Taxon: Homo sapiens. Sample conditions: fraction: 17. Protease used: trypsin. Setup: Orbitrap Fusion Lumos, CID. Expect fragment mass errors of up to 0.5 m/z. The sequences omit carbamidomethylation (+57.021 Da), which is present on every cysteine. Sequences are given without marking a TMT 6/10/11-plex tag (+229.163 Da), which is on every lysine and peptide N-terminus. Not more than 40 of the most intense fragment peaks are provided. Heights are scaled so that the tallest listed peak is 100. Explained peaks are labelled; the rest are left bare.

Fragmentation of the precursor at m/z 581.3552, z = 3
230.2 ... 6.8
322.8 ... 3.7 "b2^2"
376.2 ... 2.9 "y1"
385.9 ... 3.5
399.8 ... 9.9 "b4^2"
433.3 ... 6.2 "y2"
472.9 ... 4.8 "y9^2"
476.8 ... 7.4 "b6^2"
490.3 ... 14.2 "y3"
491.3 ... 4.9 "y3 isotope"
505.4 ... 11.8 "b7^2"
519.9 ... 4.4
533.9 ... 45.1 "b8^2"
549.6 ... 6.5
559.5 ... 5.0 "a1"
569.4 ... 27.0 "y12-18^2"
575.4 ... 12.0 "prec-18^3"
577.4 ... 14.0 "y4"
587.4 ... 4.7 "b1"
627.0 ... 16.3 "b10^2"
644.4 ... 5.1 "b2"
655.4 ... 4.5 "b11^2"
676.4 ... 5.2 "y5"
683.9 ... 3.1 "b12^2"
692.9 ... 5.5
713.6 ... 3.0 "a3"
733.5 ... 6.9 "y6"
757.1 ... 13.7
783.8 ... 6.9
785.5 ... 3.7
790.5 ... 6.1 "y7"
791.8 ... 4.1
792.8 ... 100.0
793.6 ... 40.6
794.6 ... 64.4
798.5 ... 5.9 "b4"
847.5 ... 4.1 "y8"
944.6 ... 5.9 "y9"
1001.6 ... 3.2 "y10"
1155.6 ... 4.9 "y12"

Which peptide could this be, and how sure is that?
KGPGPGGGVSGGK, confident

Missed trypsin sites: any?
It contains 1, located after K1.

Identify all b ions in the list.
b1, b2, b4, b6, b7, b8, b10, b11 and b12.

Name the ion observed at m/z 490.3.
Peak m/z 490.3 -> y3: the last 3 residues (GGK), charge 1+.

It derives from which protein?
Arf-GAP domain and FG repeat-containing protein 2 (AGFG2, O95081), residues 7 to 19.